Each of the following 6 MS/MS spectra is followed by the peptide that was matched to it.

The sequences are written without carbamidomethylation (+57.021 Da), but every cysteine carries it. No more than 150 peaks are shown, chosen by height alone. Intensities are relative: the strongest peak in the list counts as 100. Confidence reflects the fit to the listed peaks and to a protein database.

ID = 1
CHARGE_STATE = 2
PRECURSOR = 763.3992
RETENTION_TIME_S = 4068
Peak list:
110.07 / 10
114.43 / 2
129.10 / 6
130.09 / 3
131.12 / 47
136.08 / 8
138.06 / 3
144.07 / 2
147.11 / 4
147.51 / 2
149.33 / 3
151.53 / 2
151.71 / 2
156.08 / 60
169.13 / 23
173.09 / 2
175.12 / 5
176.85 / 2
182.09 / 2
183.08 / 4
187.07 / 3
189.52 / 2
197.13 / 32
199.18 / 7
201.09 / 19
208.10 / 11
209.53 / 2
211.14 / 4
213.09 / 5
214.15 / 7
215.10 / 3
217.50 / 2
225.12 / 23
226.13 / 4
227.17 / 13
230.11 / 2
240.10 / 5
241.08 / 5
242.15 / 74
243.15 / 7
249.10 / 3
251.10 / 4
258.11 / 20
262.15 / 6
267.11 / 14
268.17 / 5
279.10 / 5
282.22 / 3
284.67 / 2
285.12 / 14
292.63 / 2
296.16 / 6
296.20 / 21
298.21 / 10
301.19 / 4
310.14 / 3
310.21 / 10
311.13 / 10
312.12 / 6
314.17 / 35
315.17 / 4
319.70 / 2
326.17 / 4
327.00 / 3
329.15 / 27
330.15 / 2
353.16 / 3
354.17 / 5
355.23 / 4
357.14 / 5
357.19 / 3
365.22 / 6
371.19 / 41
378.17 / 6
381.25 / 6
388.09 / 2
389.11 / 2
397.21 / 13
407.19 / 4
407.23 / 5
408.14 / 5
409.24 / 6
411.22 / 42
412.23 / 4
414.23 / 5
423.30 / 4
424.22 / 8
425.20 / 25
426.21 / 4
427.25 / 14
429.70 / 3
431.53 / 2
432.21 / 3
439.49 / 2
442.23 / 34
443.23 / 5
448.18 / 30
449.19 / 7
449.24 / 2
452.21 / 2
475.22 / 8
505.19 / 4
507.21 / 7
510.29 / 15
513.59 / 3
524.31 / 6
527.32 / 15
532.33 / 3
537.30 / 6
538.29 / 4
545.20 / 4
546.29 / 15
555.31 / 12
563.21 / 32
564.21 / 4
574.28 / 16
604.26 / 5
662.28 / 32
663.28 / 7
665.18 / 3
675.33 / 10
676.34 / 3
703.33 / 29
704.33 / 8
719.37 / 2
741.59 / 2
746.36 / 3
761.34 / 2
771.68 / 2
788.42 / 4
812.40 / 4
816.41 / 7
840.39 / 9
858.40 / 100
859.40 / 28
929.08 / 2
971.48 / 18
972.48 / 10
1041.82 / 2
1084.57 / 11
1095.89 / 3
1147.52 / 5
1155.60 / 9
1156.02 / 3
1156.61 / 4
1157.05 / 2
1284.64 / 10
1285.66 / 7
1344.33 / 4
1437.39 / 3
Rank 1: LQEALLPVVDYEH, probability 0.99
PTMs: none; Monoisotopic mass: 1524.7824 Da; Precursor error: +0.9 ppm; Share of listed intensity explained: 75%
Explained peaks: Imm-H = 110.07 | Imm-Y = 136.08 | y1 = 156.08 | int PV-CO = 169.13 | int EA-CO = 173.09 | int EA-H2O = 183.08 | int PV = 197.13 | int LL-CO = 199.18 | int EA = 201.09 | int LP = 211.14 | a2 = 214.15 | int VD = 215.10 | b2-NH3 = 225.12 | b2-NH3 isotope = 226.13 | int LL = 227.17 | int QE-CO = 230.11 | int QE-H2O = 240.10 | b2 = 242.15 | b2 isotope = 243.15 | int DY-CO = 251.10 | int QE = 258.11 | y2-H2O = 267.11 | int DY = 279.10 | y2 = 285.12 | int EAL-H2O = 296.16 | int PVV = 296.20 | int ALL = 298.21 | int LPV = 310.21 | int QEA-H2O = 311.13 | int EAL = 314.17 | int EAL isotope = 315.17 | int QEA = 329.15 | int QEA isotope = 330.15 | b3-NH3 = 354.17 | b3 = 371.19 | int VDY = 378.17 | int DYE = 408.14 | int PVVD = 411.22 | int PVVD isotope = 412.23 | a4 = 414.23 | int LLPV = 423.30 | b4-H2O = 424.22 | b4-NH3 = 425.20 | b4-NH3 isotope = 426.21 | int EALL = 427.25 | y7²⁺ = 429.70 | b4 = 442.23 | b4 isotope = 443.23 | y3 = 448.18 | y3 isotope = 449.19 | int VDYE = 507.21 | a5 = 527.32 | b5-H2O = 537.30 | b5-NH3 = 538.29 | y4-H2O = 545.20 | b5 = 555.31 | y4 = 563.21 | y4 isotope = 564.21 | int PVVDY = 574.28 | y5 = 662.28 | y5 isotope = 663.28 | int PVVDYE = 703.33 | int PVVDYE isotope = 704.33 | y6 = 761.34 | y7-H2O = 840.39 | y7 = 858.40 | y7 isotope = 859.40 | y8 = 971.48 | y9 = 1084.57 | y10 = 1155.60 | y10 isotope = 1156.61 | y11 = 1284.64 | y11 isotope = 1285.66

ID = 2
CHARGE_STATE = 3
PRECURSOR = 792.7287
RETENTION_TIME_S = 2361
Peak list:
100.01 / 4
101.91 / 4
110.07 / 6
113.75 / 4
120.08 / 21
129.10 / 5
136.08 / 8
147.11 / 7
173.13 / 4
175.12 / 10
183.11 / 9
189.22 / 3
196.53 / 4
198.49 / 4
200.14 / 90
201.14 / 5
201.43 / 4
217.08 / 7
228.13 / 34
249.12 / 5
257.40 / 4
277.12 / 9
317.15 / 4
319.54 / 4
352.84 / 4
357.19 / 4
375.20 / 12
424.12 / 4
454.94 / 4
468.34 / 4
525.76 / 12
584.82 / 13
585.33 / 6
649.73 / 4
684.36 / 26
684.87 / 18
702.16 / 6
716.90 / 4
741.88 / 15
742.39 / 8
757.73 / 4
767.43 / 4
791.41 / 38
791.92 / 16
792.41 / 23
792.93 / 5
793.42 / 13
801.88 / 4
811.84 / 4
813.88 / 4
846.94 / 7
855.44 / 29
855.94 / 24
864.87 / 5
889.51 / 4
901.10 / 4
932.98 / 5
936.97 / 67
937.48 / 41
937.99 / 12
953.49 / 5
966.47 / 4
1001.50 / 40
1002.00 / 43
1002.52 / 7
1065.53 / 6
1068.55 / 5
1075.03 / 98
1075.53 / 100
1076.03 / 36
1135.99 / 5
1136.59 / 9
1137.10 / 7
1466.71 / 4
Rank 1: NIFEYQVDAQPLRPCELQR, probability 0.90
PTMs: only the fixed ones; Monoisotopic mass: 2375.1692 Da; Precursor error: -2.1 ppm; Share of listed intensity explained: 72%
Explained peaks: Imm-F = 120.08 | Imm-Y = 136.08 | y1 = 175.12 | a2 = 200.14 | a2 isotope = 201.14 | b2 = 228.13 | int FE-CO = 249.12 | int FE = 277.12 | b3-H2O = 357.19 | b3 = 375.20 | y9²⁺ = 584.82 | y9²⁺ isotope = 585.33 | y11²⁺ = 684.36 | y11²⁺ isotope = 684.87 | y12²⁺ = 741.88 | y12²⁺ isotope = 742.39 | y14-NH3²⁺ = 846.94 | y14²⁺ = 855.44 | y14²⁺ isotope = 855.94 | y15²⁺ = 936.97 | y15²⁺ isotope = 937.48 | y15²⁺ 2nd isotope = 937.99 | y16²⁺ = 1001.50 | y16²⁺ isotope = 1002.00 | y17²⁺ = 1075.03 | y17²⁺ isotope = 1075.53 | y17²⁺ 2nd isotope = 1076.03

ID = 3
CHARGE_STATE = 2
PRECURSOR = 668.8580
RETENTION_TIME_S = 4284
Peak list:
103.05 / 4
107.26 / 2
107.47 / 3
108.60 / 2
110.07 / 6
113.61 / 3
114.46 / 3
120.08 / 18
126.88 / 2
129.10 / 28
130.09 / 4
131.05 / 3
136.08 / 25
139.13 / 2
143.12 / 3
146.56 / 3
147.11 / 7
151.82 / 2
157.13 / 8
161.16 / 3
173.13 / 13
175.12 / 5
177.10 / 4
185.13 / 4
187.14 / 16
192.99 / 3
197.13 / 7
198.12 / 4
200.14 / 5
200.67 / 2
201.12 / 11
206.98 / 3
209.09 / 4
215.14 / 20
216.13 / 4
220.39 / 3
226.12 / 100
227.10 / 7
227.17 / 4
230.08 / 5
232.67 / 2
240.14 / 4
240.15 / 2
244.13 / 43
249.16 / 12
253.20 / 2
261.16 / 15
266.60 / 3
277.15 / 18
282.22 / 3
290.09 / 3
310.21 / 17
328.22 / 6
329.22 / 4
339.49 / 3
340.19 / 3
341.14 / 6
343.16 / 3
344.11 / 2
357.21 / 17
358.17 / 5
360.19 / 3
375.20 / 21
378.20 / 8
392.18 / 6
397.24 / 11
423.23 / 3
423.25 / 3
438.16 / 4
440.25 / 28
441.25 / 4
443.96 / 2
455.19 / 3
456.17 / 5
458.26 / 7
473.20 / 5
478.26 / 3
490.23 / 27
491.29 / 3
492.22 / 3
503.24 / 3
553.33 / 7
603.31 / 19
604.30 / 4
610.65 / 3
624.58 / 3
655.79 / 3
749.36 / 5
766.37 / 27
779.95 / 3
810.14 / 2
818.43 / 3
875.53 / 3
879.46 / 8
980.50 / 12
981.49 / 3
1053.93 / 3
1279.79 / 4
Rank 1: [+43.0058]-SLLTLYLDNNK, probability 0.99
PTMs: carbamylation on the N-terminus; Monoisotopic mass: 1335.7034 Da; Precursor error: -1.5 ppm; Share of listed intensity explained: 70%
Explained peaks: a1 = 103.05 | y1-H2O = 129.10 | y1-NH3 = 130.09 | b1 = 131.05 | Imm-Y = 136.08 | y1 = 147.11 | int LT-CO = 187.14 | int LT-H2O = 197.13 | int LT = 215.14 | a2 = 216.13 | b2-H2O = 226.12 | int LL = 227.17 | int DN = 230.08 | b2 = 244.13 | int LY-CO = 249.16 | y2 = 261.16 | int LY = 277.15 | int LLT-H2O = 310.21 | int LLT = 328.22 | a3 = 329.22 | int LDN = 343.16 | b3 = 357.21 | y3-NH3 = 358.17 | int TLY-H2O = 360.19 | y3 = 375.20 | int TLY = 378.20 | int YLD = 392.18 | b4-H2O = 440.25 | b4-H2O isotope = 441.25 | b4 = 458.26 | y4-NH3 = 473.20 | y4 = 490.23 | int LTLY = 491.29 | b5-H2O = 553.33 | y5 = 603.31 | y6 = 766.37 | y7 = 879.46 | y8 = 980.50

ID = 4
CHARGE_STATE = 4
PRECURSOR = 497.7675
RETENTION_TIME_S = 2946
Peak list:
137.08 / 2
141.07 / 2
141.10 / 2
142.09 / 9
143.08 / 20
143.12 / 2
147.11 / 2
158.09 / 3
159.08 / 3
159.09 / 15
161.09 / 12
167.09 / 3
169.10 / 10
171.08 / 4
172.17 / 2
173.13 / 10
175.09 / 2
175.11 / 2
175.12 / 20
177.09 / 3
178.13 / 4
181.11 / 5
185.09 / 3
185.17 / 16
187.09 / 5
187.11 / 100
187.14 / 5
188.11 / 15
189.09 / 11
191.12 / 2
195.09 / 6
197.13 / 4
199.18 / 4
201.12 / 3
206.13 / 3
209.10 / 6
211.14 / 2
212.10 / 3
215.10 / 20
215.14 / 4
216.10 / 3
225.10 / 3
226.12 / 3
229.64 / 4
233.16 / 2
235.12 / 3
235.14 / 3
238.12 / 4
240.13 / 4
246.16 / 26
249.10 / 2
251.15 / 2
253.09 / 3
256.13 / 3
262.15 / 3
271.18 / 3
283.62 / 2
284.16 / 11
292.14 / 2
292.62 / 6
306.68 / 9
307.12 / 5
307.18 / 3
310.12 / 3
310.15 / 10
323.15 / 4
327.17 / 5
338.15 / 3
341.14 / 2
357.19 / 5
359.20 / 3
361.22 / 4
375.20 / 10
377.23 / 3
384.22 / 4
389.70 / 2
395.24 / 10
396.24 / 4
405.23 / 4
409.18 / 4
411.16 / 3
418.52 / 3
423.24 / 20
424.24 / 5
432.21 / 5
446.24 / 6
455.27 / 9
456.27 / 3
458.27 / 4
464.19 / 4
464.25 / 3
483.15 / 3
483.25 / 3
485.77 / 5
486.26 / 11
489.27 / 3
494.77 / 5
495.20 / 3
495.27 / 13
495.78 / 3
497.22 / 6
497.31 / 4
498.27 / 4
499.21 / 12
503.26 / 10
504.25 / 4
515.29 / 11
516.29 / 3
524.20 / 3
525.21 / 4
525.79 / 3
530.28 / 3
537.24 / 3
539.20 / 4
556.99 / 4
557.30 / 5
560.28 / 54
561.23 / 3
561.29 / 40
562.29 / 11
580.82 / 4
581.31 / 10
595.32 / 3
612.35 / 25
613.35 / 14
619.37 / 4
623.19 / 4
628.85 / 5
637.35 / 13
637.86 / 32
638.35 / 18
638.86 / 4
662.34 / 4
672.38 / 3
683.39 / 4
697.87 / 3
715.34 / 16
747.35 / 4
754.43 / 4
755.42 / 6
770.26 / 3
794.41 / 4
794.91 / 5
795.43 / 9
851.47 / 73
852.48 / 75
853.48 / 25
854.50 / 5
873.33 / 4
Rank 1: SERKDVLTAHPAAPGPVSR, probability 0.90
PTMs: none; Monoisotopic mass: 1987.0599 Da; Precursor error: -9.6 ppm; Share of listed intensity explained: 32%
Explained peaks: y1-NH3 = 158.09 | y1 = 175.12 | a2 = 189.09 | int APG = 226.12 | y4²⁺ = 229.64 | int PAA = 240.13 | b4²⁺ = 251.15 | y2 = 262.15 | int PVS = 284.16 | int TAH-H2O = 292.14 | y6²⁺ = 306.68 | int TAH = 310.15 | y3 = 361.22 | int LTAH = 423.24 | int LTAH isotope = 424.24 | y4 = 458.27 | y10-H2O²⁺ = 485.77 | y10-NH3²⁺ = 486.26 | y10²⁺ = 494.77 | y5 = 515.29 | y5 isotope = 516.29 | y11²⁺ = 530.28 | y12²⁺ = 580.82 | y6-NH3 = 595.32 | y6 = 612.35 | y6 isotope = 613.35 | y13-NH3²⁺ = 628.85 | y13²⁺ = 637.35 | y7 = 683.39 | y8 = 754.43 | y9 = 851.47 | y9 isotope = 852.48 | y9 2nd isotope = 853.48

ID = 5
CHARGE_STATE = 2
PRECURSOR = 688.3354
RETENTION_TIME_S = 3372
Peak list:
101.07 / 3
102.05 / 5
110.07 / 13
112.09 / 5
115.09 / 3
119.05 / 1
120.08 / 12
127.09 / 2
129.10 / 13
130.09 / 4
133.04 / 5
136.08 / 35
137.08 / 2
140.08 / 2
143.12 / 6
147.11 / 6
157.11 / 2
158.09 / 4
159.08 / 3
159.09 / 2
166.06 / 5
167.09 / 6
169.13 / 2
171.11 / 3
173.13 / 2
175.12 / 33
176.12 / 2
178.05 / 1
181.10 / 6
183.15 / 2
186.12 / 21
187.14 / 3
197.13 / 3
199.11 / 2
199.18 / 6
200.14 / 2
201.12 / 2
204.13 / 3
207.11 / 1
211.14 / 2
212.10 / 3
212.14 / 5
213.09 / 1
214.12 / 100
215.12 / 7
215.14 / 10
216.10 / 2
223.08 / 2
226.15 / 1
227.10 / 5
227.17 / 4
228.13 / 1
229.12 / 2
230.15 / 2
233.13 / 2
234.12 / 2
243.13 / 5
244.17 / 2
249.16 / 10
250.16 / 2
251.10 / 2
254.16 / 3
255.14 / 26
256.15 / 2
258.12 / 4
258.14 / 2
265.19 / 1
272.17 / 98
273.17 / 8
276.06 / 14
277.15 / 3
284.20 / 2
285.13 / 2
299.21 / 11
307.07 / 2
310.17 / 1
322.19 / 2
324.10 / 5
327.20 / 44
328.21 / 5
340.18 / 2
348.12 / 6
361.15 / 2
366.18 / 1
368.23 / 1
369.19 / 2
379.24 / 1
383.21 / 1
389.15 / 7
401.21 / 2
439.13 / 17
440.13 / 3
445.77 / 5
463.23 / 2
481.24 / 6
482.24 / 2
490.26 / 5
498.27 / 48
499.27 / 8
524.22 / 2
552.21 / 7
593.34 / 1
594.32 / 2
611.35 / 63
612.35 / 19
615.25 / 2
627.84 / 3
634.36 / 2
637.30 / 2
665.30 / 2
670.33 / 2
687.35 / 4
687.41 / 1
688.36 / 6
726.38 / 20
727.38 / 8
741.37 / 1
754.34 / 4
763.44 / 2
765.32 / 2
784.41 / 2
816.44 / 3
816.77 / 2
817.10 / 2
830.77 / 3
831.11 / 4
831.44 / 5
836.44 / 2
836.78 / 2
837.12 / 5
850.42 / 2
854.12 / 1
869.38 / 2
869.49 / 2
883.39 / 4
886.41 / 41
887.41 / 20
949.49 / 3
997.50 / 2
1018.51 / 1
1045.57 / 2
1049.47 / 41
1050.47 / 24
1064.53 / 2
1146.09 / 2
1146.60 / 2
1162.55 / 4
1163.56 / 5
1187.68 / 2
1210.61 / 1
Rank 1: [+43.0058]-GLLYCDLPEPR, probability 0.99
PTMs: carbamylation on the N-terminus; Monoisotopic mass: 1374.6602 Da; Precursor error: -2.9 ppm; Share of listed intensity explained: 76%
Explained peaks: Imm-E = 102.05 | Imm-R-NH3 = 112.09 | Imm-C(cam) = 133.04 | Imm-Y = 136.08 | Imm-Y isotope = 137.08 | y1-H2O = 157.11 | y1-NH3 = 158.09 | y1 = 175.12 | y1 isotope = 176.12 | int LP-CO = 183.15 | a2 = 186.12 | int PE-CO = 199.11 | int LL-CO = 199.18 | int DL-CO = 201.12 | int LP = 211.14 | b2 = 214.12 | b2 isotope = 215.12 | int PE = 227.10 | int LL = 227.17 | int DL = 229.12 | int LY-CO = 249.16 | int LY-CO isotope = 250.16 | y2-H2O = 254.16 | y2-NH3 = 255.14 | y2-NH3 isotope = 256.15 | y2 = 272.17 | y2 isotope = 273.17 | int CD = 276.06 | int LY = 277.15 | a3 = 299.21 | int YC = 324.10 | b3 = 327.20 | b3 isotope = 328.21 | int LPE = 340.18 | y3-H2O = 383.21 | int CDL = 389.15 | y3 = 401.21 | int YCD = 439.13 | int YCD isotope = 440.13 | y4-NH3 = 481.24 | y4-NH3 isotope = 482.24 | b4 = 490.26 | y4 = 498.27 | y4 isotope = 499.27 | int LYCD = 552.21 | y5-H2O = 593.34 | y5-NH3 = 594.32 | y5 = 611.35 | y5 isotope = 612.35 | y6 = 726.38 | y6 isotope = 727.38 | b6 = 765.32 | y7-NH3 = 869.38 | y7 = 886.41 | y7 isotope = 887.41 | y8 = 1049.47 | y8 isotope = 1050.47 | y9 = 1162.55 | y9 isotope = 1163.56

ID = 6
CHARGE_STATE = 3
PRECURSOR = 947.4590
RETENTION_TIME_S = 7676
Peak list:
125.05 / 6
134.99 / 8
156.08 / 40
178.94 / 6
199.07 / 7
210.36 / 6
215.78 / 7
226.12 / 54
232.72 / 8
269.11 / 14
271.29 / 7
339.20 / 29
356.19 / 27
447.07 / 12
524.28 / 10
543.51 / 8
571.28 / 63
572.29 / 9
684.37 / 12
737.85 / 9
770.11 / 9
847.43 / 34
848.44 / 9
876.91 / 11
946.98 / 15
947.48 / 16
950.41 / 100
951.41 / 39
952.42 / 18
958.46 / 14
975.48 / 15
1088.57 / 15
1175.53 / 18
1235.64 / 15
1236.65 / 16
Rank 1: MHPNNENLPQLANMFLQYLSQSLH selected as M+1, probability 0.85; MHPNNENLPQLAN[+0.9840]MFLQYLSQSLH, probability 0.05
The 1 Da shift has two readings: isotope or deamidation.
PTMs: none; Monoisotopic mass: 2838.3582 Da; Share of listed intensity explained: 78%
Explained peaks for the first candidate: y1 = 156.08 | int PQ = 226.12 | b2 = 269.11 | int LPQ = 339.20 | y3 = 356.19 | int PQLAN = 524.28 | y5 = 571.28 | y6 = 684.37 | y7 = 847.43 | b8 = 950.41 | b8 isotope = 951.41 | b8 2nd isotope = 952.42 | y8-NH3 = 958.46 | y8 = 975.48 | y9 = 1088.57 | b10 = 1175.53 | y10 = 1235.64 | y10 isotope = 1236.65

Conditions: The sample was taken from Homo sapiens. Fragmentation was carried out by HCD.